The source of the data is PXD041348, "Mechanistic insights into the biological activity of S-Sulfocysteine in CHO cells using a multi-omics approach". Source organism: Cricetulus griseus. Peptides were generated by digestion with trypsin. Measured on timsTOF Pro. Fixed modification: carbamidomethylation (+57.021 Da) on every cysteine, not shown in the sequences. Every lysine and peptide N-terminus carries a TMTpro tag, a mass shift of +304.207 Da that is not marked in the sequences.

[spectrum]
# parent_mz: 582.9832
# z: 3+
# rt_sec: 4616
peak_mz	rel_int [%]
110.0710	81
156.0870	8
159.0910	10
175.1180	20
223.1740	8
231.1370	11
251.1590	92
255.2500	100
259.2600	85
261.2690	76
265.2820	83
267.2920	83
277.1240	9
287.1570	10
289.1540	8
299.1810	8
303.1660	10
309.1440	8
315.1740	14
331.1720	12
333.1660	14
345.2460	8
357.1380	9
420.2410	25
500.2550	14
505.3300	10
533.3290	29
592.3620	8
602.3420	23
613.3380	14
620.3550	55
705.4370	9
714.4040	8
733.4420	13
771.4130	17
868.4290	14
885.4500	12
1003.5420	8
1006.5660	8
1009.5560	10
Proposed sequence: DLSLENGTLSHTR
Confidence: 99%
Alternative assignments: n/a
Modifications: only the fixed ones
Chemical formula: C67[13C]7H124N20[15N]2O26
Calculated mass: 1745.9233 Da
Precursor error: +2.6 ppm
Matched intensity: 32%
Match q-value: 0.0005
Neutral mass: 1745.928 Da
Order taken from the database: G7-T8, S10-T12
Matched peaks:
- H immonium, 110.0710
- b3+, 620.3550
- b2+, 533.3290
- b1+, 420.2410
- b3-H2O+, 602.3420
- y1+, 175.1180
- y7+, 771.4130
- y4+, 500.2550
- y8-NH3+, 868.4290
- y5+, 613.3380
- b4+, 733.4420
- y8+, 885.4500
- a2+, 505.3300
- a3+, 592.3620